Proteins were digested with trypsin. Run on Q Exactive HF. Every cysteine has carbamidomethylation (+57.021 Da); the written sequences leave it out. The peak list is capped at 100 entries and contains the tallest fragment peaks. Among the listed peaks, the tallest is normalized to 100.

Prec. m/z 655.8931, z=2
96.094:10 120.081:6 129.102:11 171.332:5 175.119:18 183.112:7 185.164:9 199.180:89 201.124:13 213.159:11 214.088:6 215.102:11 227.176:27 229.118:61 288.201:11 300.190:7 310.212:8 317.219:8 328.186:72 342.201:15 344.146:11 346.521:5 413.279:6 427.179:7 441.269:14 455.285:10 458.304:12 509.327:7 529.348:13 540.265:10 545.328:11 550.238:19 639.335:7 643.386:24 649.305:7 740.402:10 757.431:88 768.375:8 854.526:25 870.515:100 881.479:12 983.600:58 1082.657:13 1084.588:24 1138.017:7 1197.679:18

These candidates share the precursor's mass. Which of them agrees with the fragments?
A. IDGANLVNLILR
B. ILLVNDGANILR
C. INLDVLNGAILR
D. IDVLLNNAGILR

D

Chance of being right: 99%
Interpreted peaks:
y1 175.119
y2 288.201
y4 458.304
y5 529.348
y6 643.386
y7 757.431
y8 870.515
y9 983.600
y10 1082.657
y11 1197.679
b2 229.118
b3 328.186
b4 441.269
y7-NH3 740.402
a2 201.124
a3 300.190
internal VL-CO 185.164
internal LL-CO 199.180
internal VL 213.159
internal DV 215.102
internal LL 227.176